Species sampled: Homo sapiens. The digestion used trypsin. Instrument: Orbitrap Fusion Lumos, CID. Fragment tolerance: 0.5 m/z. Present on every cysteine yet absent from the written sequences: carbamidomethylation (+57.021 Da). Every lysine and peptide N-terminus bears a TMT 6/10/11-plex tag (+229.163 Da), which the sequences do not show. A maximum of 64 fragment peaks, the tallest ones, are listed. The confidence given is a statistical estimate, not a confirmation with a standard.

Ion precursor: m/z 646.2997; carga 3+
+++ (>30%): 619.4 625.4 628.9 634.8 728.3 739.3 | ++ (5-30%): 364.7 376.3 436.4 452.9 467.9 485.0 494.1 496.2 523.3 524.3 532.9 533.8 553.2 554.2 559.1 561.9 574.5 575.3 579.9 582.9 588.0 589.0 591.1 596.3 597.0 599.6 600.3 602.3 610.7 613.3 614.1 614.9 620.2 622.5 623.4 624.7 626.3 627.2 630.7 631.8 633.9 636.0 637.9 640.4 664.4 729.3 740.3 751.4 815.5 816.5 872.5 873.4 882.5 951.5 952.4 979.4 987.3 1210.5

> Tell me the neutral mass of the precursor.
The expression (m/z − 1.00728) × 3 evaluates to 1935.877 Da.

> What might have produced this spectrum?
M[+15.9949]FTNPDNGSPAM[+15.9949]THR (98%)

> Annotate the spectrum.
* 728.3 = y6+
* 364.7 = y6++
* 815.5 = y7+
* 872.5 = y8+
* 494.1 = y9++
* 625.4 = b3+
* 739.3 = b4+
* 951.5 = b6+
* 561.9 = b8++
* 613.3 = y5-H2O+
* 626.3 = b3+ isotope
* 729.3 = y6+ isotope
* 740.3 = b4+ isotope
* 816.5 = y7+ isotope
* 952.4 = b6+ isotope

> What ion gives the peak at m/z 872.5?
The ion observed at m/z 872.5 is y8+. It represents the last 8 residues (GSPAMTHR), charge 1+.

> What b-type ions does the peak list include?
b3, b4, b6 and b8.